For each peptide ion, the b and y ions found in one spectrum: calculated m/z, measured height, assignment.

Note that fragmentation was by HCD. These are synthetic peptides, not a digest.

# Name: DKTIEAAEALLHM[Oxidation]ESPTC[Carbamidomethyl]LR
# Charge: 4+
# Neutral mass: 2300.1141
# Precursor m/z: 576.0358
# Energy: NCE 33
173.092 1300 = b3^2
175.119 3799 = y1
244.129 1600 = b2
288.203 1500 = y2
294.155 500 = b5^2
323.671 2900 = y5^2
329.674 600 = b6^2
345.177 1000 = b3
365.193 800 = b7^2
429.714 500 = b8^2
448.234 1899 = y3
458.261 1100 = b4
549.281 2000 = y4
573.755 6001 = y9^2
587.304 2900 = b5
630.297 3601 = y10^2
646.334 10000 = y5
646.846 500 = b12^2
658.341 5098 = b6
686.839 3101 = y11^2
722.358 6299 = y12^2
729.378 4399 = b7
733.366 1801 = y6
786.879 3301 = y13^2
822.398 1600 = y14^2
858.420 2000 = b8
862.409 1700 = y7
929.457 1200 = b9
1009.444 1700 = y8

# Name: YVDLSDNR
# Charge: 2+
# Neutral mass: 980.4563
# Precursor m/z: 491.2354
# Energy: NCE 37
175.119 1500 = y1
263.139 1000 = b2
289.162 8999 = y2
378.166 1000 = b3
404.189 400 = y3
491.221 2300 = y4
604.305 4900 = y5
719.332 10000 = y6
818.400 1700 = y7

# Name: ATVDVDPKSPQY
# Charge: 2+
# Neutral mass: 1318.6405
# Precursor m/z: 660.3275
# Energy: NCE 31
173.092 4299 = b2
182.081 2300 = y1
272.160 400 = b3
310.140 600 = y2
360.190 200 = y6^2
387.187 4199 = b4
407.193 5400 = y3
486.256 600 = b5
494.225 2200 = y4
601.283 500 = b6
622.320 600 = y5
719.372 10000 = y6
834.399 1400 = y7
913.463 700 = b9
933.468 500 = y8
1010.515 100 = b10
1048.495 1300 = y9
1138.574 300 = b11
1147.563 300 = y10

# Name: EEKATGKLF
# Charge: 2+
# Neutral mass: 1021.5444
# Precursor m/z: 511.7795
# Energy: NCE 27
166.086 8125 = y1
259.092 2084 = b2
279.170 10000 = y2
372.698 625 = b7^2
382.737 8750 = y7^2
387.187 833 = b3
407.265 625 = y3
429.240 9165 = b8^2
447.258 4792 = y8^2
458.225 2708 = b4
464.287 3125 = y4
559.272 1459 = b5
565.334 5210 = y5
616.294 833 = b6
636.372 7290 = y6
744.389 6040 = b7
764.466 4167 = y7
857.473 1875 = b8

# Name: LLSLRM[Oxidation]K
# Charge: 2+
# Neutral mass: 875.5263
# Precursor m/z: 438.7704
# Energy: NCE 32
147.113 400 = y1
227.175 2100 = b2
294.148 100 = y2
314.207 300 = b3
325.686 1801 = y5^2
382.228 2800 = y6^2
450.249 400 = y3
563.333 800 = y4
583.393 100 = b5
650.365 10000 = y5
730.428 100 = b6
763.449 1899 = y6

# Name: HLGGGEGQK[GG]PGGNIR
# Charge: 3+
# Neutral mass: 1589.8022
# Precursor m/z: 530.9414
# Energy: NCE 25
175.119 200 = y1
251.150 1000 = b2
304.643 200 = b7^2
307.174 3000 = y6^2
422.215 100 = b5
428.243 1300 = y7^2
489.741 4399 = b9^2
492.273 200 = y8^2
516.289 600 = y5
520.783 300 = y9^2
538.268 100 = b10^2
551.257 800 = b6
608.279 300 = b7
613.342 10000 = y6
613.815 200 = y11^2
670.837 1400 = y13^2
708.853 100 = b14^2
727.379 500 = y14^2
736.337 2200 = b8
855.480 600 = y7
978.475 1200 = b9